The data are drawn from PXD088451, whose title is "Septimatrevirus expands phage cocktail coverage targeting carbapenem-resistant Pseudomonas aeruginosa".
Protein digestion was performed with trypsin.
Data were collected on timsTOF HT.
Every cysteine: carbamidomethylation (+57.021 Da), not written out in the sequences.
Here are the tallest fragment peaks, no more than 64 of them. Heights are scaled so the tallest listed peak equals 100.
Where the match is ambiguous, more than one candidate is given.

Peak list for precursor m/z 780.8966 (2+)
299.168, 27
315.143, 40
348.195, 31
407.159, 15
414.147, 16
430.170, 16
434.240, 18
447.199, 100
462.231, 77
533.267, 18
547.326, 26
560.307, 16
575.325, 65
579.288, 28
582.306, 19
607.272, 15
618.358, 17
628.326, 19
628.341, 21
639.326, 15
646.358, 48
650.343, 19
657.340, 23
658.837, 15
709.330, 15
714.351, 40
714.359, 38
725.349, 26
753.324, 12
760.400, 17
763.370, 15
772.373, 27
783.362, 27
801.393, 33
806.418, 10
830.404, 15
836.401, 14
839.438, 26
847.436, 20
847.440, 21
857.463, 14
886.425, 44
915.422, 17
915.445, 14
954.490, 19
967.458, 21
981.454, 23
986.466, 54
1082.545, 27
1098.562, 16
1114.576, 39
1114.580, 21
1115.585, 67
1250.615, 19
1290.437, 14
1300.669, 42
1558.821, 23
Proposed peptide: NLAYIANSGPLWQN
Probability correct: 0.99
Could also be: nothing close
Molecular formula: C71H105N19O21; Calculated mass: 1559.7732 Da; Error: +3.5 ppm; Bonds covered: 9 of 13; From protein: Tail fiber protein (A0A6M4B7C7); Protein positions: 480-493; Order not fixed by the main ion series: N1-A3, P10-L11, Q13-N14
Fragment matches:
299.168, 27 "b3+"
315.143, 40 "internal WQ"
348.195, 31 "internal LAY"
407.159, 15 "unknown"
414.147, 16 "unknown"
430.170, 16 "y3-NH3+"
434.240, 18 "a4+"
447.199, 100 "y3+"
462.231, 77 "b4+"
533.267, 18 "unknown"
547.326, 26 "a5+"
560.307, 16 "unknown"
575.325, 65 "b5+"
579.288, 28 "unknown"
582.306, 19 "unknown"
607.272, 15 "unknown"
618.358, 17 "a6+"
628.326, 19 "unknown"
628.341, 21 "b6-H2O+"
639.326, 15 "unknown"
646.358, 48 "b6+"
650.343, 19 "unknown"
657.340, 23 "y5+"
658.837, 15 "unknown"
709.330, 15 "unknown"
714.351, 40 "unknown"
714.359, 38 "y6+"
725.349, 26 "unknown"
753.324, 12 "unknown"
760.400, 17 "b7+"
763.370, 15 "unknown"
772.373, 27 "parent-NH3++"
783.362, 27 "unknown"
801.393, 33 "y7+"
806.418, 10 "unknown"
830.404, 15 "b8-NH3+"
836.401, 14 "unknown"
839.438, 26 "unknown"
847.436, 20 "b8+"
847.440, 21 "unknown"
857.463, 14 "unknown"
886.425, 44 "b9-H2O+"
915.422, 17 "y8+"
915.445, 14 "unknown"
954.490, 19 "unknown"
967.458, 21 "unknown"
981.454, 23 "unknown"
986.466, 54 "y9+"
1082.545, 27 "y10-NH3+"
1098.562, 16 "unknown"
1114.576, 39 "unknown"
1114.580, 21 "b11+"
1115.585, 67 "unknown"
1250.615, 19 "unknown"
1290.437, 14 "unknown"
1300.669, 42 "b12+"
1558.821, 23 "unknown"